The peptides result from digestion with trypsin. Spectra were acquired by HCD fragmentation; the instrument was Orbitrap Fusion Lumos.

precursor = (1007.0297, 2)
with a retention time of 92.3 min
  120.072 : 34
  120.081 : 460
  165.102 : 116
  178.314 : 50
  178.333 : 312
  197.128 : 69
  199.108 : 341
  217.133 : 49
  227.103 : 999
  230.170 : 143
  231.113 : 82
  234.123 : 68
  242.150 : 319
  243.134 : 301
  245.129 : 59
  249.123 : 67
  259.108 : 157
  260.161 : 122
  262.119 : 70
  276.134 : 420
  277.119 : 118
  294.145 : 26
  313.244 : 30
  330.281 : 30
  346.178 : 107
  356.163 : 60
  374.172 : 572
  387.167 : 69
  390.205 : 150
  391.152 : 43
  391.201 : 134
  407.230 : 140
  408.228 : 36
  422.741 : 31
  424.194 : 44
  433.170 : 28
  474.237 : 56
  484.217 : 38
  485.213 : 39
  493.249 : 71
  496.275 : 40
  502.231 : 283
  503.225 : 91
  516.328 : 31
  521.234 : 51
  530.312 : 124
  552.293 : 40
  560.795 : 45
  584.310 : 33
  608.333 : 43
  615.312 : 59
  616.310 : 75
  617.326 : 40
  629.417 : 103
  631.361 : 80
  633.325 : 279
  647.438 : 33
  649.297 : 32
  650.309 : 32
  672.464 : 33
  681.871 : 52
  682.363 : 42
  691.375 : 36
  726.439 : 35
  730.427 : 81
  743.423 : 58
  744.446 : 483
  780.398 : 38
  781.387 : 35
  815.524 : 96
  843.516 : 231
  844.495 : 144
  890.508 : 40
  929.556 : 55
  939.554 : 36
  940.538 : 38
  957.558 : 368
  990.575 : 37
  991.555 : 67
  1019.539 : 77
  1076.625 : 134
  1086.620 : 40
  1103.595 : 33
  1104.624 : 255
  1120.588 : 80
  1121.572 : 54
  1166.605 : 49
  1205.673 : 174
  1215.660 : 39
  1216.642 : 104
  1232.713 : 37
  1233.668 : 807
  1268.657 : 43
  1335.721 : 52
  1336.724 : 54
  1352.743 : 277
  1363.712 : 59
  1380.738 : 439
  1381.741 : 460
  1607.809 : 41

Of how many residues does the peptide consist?
Length: 15 residues.

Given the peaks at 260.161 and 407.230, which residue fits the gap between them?
Between the peaks lies a gap of 147.069, matching phenylalanine (F), for which the residue mass is 147.068.

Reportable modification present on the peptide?
Yes, it is modified: a TMT 6/10/11-plex tag on K4.

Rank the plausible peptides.
LTGK(tmt)DVNFEFPEFQL (0.99)

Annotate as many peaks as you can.
Imm-F 120.081 | b2-H2O 197.128 | cleaved tag 230.170 | y2-H2O 242.150 | y2-NH3 243.134 | y2 260.161 | int EFP-H2O 356.163 | int EFP 374.172 | y3-NH3 390.205 | y3 407.230 | int PEFQ 502.231 | int GK(tmt)D 530.312 | b9-H2O 2+ 608.333 | y5-H2O 615.312 | b4 629.417 | int TGK(tmt)D 631.361 | y5 633.325 | b10-H2O 2+ 681.871 | b10-NH3 2+ 682.363 | b5-H2O 726.439 | b5 744.446 | y6 780.398 | a6 815.524 | b6 843.516 | b7-H2O 939.554 | b7-NH3 940.538 | b7 957.558 | a8 1076.625 | b8-H2O 1086.620 | b8 1104.624 | a9 1205.673 | b9-H2O 1215.660 | b9-NH3 1216.642 | b9 1233.668 | a10 1352.743 | b10-NH3 1363.712 | b10 1380.738 | b10 isotope 1381.741

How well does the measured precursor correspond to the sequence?
Compared with the calculated m/z (1007.0302), the error amounts to -0.5 ppm.

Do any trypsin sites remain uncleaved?
Missed cleavages: 1; C-terminal to K4.

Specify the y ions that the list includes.
y2, y3, y5 and y6.

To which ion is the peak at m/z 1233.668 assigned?
At m/z 1233.668 the ion is b9, which denotes the first 9 residues (LTGKDVNFE), charge 1+.